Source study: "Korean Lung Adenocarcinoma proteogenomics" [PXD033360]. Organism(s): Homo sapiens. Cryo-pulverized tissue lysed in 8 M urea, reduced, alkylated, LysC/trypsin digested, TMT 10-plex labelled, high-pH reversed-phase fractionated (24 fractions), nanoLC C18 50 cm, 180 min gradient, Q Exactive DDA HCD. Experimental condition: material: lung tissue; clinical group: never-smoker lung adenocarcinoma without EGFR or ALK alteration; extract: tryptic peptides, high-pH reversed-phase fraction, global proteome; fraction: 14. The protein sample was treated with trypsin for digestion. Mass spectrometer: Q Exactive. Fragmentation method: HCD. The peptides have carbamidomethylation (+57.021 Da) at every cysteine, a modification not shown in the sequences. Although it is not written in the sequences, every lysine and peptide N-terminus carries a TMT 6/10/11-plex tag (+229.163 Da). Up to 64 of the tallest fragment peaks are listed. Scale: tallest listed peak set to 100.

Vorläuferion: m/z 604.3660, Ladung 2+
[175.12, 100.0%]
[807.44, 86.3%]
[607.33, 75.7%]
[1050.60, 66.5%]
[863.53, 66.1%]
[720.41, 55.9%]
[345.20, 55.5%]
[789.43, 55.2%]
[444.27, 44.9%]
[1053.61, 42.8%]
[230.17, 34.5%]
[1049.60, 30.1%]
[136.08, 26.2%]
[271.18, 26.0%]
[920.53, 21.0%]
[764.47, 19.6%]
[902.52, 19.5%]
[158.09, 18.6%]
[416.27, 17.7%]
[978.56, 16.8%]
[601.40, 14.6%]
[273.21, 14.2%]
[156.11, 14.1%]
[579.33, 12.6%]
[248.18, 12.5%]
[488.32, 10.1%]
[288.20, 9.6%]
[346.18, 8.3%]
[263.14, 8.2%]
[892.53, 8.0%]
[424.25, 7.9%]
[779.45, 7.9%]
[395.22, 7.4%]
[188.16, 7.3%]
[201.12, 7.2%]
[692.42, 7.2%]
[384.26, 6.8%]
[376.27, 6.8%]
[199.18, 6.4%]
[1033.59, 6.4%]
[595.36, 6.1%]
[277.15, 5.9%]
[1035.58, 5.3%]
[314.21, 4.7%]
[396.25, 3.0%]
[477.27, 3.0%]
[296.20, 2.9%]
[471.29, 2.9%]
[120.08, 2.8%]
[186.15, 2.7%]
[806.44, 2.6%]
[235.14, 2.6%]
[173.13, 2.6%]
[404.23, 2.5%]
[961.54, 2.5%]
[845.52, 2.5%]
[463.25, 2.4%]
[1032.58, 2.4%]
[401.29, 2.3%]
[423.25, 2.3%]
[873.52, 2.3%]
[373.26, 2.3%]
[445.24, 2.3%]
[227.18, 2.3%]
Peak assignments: y1 +R = 175.12, y2 +L = 288.20, y3 +L = 401.29, y4 +S = 488.32, y5 +L = 601.40, y6 +Y = 764.47, y7 +V = 863.53, b1 +D = 345.20, b2 +V = 444.27, b3 +Y = 607.33, b4 +L = 720.41, b5 +S = 807.44, b6 +L = 920.53, y1-NH3 = 158.09, y2-NH3 = 271.18, y3-NH3 = 384.26, y4-NH3 = 471.29, y7-H2O = 845.52, b5-H2O = 789.43, b6-H2O = 902.52, a2 = 416.27, a3 = 579.33, a4 = 692.42, a5 = 779.45, a6 = 892.53, parent-H2O²⁺ = 595.36, int LS-CO = 173.13, int LL-CO = 199.18, int LS = 201.12, int LL = 227.18, int VY-CO = 235.14, int VY = 263.14, int YL = 277.15, int LSL-H2O = 296.20, int LSL = 314.21, int VYLS = 463.25, int YLSL = 477.27, imm Y = 136.08, intact tag = 230.17
Proposed sequence: DVYLSLLR (prob. 90%) or DVYISLIR (prob. 10%)
PTMs: only the fixed ones | Elemental formula: C53[13C]4H95N12[15N]O15 | Monoisotopic mass: 1206.7175 Da | Precursor mass error: -0.1 ppm | Share of listed intensity explained: 76% | Measured neutral mass: 1206.717 Da | Residues the ladder does not order: none